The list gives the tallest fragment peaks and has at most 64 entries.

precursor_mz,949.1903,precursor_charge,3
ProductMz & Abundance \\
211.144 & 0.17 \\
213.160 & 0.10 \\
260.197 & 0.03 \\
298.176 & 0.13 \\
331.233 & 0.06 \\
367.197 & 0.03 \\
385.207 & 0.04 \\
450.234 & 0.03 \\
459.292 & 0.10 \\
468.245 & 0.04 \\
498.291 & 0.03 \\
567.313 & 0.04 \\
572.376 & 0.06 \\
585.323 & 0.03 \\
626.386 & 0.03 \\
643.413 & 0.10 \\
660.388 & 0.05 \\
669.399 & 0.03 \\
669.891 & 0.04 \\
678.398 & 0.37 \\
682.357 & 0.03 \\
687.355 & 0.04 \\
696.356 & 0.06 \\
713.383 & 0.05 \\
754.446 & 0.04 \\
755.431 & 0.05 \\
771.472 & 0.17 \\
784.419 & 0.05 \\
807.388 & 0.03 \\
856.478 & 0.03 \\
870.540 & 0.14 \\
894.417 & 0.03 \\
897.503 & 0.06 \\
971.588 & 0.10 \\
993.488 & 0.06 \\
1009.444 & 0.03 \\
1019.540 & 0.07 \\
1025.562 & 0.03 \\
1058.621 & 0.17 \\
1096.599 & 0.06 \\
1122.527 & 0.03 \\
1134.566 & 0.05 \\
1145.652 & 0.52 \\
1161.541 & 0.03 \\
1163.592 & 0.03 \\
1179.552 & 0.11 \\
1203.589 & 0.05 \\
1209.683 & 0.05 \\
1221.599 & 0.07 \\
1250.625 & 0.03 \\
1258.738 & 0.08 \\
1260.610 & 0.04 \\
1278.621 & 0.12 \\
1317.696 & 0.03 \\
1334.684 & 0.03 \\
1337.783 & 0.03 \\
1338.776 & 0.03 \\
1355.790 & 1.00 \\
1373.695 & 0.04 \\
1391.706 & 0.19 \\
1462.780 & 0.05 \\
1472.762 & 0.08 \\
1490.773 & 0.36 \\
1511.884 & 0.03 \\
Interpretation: VLN(deam)GLKETYN(deam)SLGVPISSTVQAIQAIK
Confidence in the match: high, 95%
Modifications: deamidation on N3 and deamidation on N10 | Chemical formula: C127H213N31O42 | Monoisotopic mass: 2844.5484 Da | Precursor mass error: +0.2 ppm | Bonds covered: 23 of 26 | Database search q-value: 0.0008 | Protein match: Allophycocyanin beta chain (apcB, Q01952)
Matched peaks: y2 +IK (260.197), y3 +A (331.233), y4 +Q (459.292), y5 +I (572.376), y6 +A (643.413), y7 +Q (771.472), y8 +V (870.540), y9 +T (971.588), y10 +S (1058.621), y11 +S (1145.652), y12 +I (1258.738), y13 +P (1355.790), y13^2+ (678.398), y15 +GV (1511.884), b2 +VL (213.160), b4 +N(deam)G (385.207), b5 +L (498.291), b6 +K (626.386), b7 +E (755.431), b8 +T (856.478), b9 +Y (1019.540), b10 +N(deam) (1134.566), b11 +S (1221.599), b12 +L (1334.684), b13 +G (1391.706), b13^2+ (696.356), b14 +V (1490.773), y7-17 (754.446), y13-18 (1337.783), y13-18^2+ (669.399), y13-17^2+ (669.891), b4-18 (367.197), b11-18 (1203.589), b13-18 (1373.695), b13-18^2+ (687.355), b14-18 (1472.762), a14 (1462.780), internal PI (211.144), internal PIS (298.176), internal PISSTV (585.323), y13-18 13C (1338.776)

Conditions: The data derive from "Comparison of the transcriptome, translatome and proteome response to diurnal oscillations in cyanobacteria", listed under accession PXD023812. Sample origin: Synechocystis sp. PCC 6803 substr. GT-I. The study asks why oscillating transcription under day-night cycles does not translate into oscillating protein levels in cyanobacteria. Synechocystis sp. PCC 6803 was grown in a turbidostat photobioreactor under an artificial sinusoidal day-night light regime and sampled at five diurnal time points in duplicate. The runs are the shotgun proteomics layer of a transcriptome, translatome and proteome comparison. Experimental condition: strain: PCC 6803 substrain GT-I; material: cells; medium: BG-11; setting: turbidostat photobioreactor, artificial day-night light regime, 7% CO2. The digest was prepared with trypsin. Precursors were fragmented using HCD; instrument: Q Exactive HF.